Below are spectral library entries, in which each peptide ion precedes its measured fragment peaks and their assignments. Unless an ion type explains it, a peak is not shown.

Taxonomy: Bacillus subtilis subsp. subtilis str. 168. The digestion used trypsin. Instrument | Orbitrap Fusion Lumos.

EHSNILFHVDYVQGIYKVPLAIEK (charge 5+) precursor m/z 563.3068
258.1451, 52 "y2-H2O" | 267.1080, 79 "b2" | 276.1554, 95 "y2" | 292.1651, 62 "int(YK)" |
335.7104, 46 "y6++" | 410.9197, 77 "y11+++" | 453.6064, 46 "y12+++" | 453.9404, 55 "y12+++ isotope" |
454.2749, 58 "y12+++ 2nd isotope" | 460.2766, 168 "y4" | 528.2581, 78 "b13+++" | 530.8237, 235 "y9++" |
547.2675, 89 "b14+++" | 581.2678, 54 "b5" | 587.7852, 112 "b10-H2O++" | 596.7911, 230 "b10++" |
615.8765, 978 "y11++" | 669.3173, 164 "b11-H2O++" | 670.4130, 265 "y6" | 670.8987, 72 "y12-H2O++" |
671.3923, 309 "y12-NH3++" | 678.3223, 1000 "b11++" | 679.9056, 371 "y12++" | 707.0566, 93 "y18+++" |
715.0358, 121 "b18+++" | 727.8571, 328 "b12++" | 728.3588, 348 "b12++ isotope" | 769.4805, 79 "y7" |
820.3962, 80 "b14++" | 876.9392, 59 "b15++"
P(correct): 99%

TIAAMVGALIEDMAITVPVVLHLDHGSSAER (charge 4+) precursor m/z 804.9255
187.1441, 281 "a2" | 197.1286, 36 "b2-H2O" | 215.1391, 156 "b2" | 268.1659, 35 "b3-H2O" |
286.1762, 128 "b3" | 296.1970, 70 "int(VPV)" | 339.2028, 33 "b4-H2O" | 357.2133, 110 "b4" |
358.1613, 37 "int(IED)" | 470.2431, 70 "b5-H2O" | 488.2538, 109 "b5" | 506.2672, 82 "y14+++" |
569.3118, 90 "b6-H2O" | 587.3221, 151 "b6" | 644.3430, 35 "b7" | 660.8357, 58 "y12++" |
697.3707, 48 "b8-H2O" | 715.3805, 108 "b8" | 743.3434, 87 "y7" | 751.3927, 47 "y29++++" |
758.8968, 1000 "y14++" | 797.0779, 48 "y22+++" | 797.4119, 81 "y22+++ isotope" | 808.4310, 295 "y15++" |
810.4570, 48 "b9-H2O" | 828.4646, 98 "b9" | 834.7715, 70 "y23+++" | 858.4506, 45 "y24+++" |
858.9547, 673 "y16++" | 877.4580, 144 "y25+++" | 915.4967, 453 "y17++" | 941.5481, 73 "b10" |
951.0154, 312 "y18++" | 954.1614, 69 "y27+++" | 971.4526, 60 "y9" | 1001.5198, 47 "y29+++" |
1001.8539, 155 "y29+++ isotope" | 1016.5348, 68 "y19++" | 1070.5913, 38 "b11" | 1074.0483, 134 "y20++" |
1108.5116, 70 "y10" | 1138.5697, 200 "y21++" | 1185.6172, 101 "b12" | 1195.1129, 66 "y22++" |
1221.5963, 56 "y11" | 1315.6838, 50 "y25++" | 1516.7866, 150 "y14"
P(correct): 99%

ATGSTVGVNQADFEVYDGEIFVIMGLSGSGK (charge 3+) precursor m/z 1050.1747
204.1341, 131 "y2" | 317.1451, 102 "b4" | 348.1878, 366 "y4" | 435.2199, 398 "y5" |
499.2518, 131 "b6-H2O" | 517.2621, 263 "b6" | 548.3036, 173 "y6" | 605.3256, 1000 "y7" |
655.3416, 136 "b8-H2O" | 673.3503, 264 "b8" | 736.3655, 688 "y8" | 849.4496, 571 "y9" |
948.5175, 635 "y10" | 1044.5090, 153 "precursor-NH3+++" | 1095.5859, 699 "y11" | 1101.5073, 278 "b12" |
1208.6666, 236 "y12" | 1377.6278, 299 "b14" | 1476.6996, 182 "b15" | 1477.6942, 214 "b15 isotope" |
1509.7588, 206 "y15"
P(correct): 99%